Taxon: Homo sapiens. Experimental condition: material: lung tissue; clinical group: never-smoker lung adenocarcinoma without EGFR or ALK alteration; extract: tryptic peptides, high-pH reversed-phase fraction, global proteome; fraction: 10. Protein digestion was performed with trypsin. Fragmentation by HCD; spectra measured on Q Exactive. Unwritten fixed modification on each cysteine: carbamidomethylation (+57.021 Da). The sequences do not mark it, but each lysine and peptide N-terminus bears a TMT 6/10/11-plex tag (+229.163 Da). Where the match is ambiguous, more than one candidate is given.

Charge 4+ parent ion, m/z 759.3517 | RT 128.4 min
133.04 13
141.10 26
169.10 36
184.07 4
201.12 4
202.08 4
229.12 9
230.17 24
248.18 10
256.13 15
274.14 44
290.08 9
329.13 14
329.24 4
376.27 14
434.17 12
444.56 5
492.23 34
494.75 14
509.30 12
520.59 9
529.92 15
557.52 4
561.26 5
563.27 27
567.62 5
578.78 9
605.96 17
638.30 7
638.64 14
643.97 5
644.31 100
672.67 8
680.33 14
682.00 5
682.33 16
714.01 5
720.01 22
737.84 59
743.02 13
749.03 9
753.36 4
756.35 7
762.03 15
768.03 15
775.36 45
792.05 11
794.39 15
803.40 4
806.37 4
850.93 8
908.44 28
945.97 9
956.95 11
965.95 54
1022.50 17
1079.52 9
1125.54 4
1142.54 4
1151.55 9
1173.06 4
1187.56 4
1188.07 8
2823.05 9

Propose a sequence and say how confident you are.
GCNVDGRHPHDIIDDINSGAVECPAS (almost certain)

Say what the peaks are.
b15³⁺ = 644.31 | b11²⁺ = 737.84 | b15²⁺ = 965.95 | b5 = 775.36 | y3 = 274.14 | internal-PA = 169.10 | b11³⁺ = 492.23 | b14²⁺ = 908.44 | b8²⁺ = 563.27 | internal-PA-CO = 141.10 | cleaved tag = 230.17 | b17³⁺ = 720.01 | b14³⁺ = 605.96 | b16²⁺ = 1022.50 | b19³⁺ = 768.03 | b12²⁺ = 794.39 | b12³⁺ = 529.92 | y3-H2O = 256.13 | b10²⁺ = 680.33 | internal-CPA = 329.13 | b7²⁺ = 494.75 | imm C(cam) = 133.04 | y4 = 434.17 | b15-H2O²⁺ = 956.95 | internal-DI = 229.12 | b17²⁺ = 1079.52 | b19²⁺ = 1151.55 | b18³⁺ = 749.03 | internal-EC = 290.08 | b13²⁺ = 850.93 | b3 = 561.26 | b16³⁺ = 682.00 | b13³⁺ = 567.62 | b19-H2O²⁺ = 1142.54 | internal-NS-H2O = 184.07 | internal-NS = 202.08 | b8 = 1125.54 | internal-DI-CO = 201.12

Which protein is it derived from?
Large ribosomal subunit protein uL11 (RPL12, P30050), residues 140 to 165.